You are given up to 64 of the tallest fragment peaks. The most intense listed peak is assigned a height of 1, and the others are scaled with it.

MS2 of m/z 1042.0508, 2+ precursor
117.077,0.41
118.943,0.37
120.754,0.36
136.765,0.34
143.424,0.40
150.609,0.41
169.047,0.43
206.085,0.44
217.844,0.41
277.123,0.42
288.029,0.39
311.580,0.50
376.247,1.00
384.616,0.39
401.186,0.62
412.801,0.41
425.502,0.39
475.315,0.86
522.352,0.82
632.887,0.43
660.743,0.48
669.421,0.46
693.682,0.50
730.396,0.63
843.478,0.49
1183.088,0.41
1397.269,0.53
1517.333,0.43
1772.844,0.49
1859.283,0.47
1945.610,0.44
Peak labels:
  522.352 y2 +AK(tmtpro)
  669.421 y3 +F
  376.247 b1 +(tmtpro)-A
  475.315 b2 +V
  730.396 b5-H3PO4
  843.478 b6-H3PO4
Top hit: (tmtpro)-AVAS(ph)DILNM(ox)VFAK(tmtpro)
Reliability: confident, 99%
Error: -10.1 ppm
Share of listed intensity explained: 28%
Backbone bonds with an ion: 4 of 12
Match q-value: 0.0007
Source protein: Fibrous sheath-interacting protein 2 (FSIP2, Q5CZC0)
Stretches of unproven order: A3-V10, A12-K13

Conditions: The sample analysed here came from Homo sapiens. Obese participants were followed before and 3 and 6 months after bariatric surgery, and compared with normal-weight controls. Sperm and seminal fluid proteomes and phosphoproteomes were measured with TMT labelling. Proteolysis was carried out with trypsin. The measurements used Q Exactive as the mass spectrometer and HCD for fragmentation.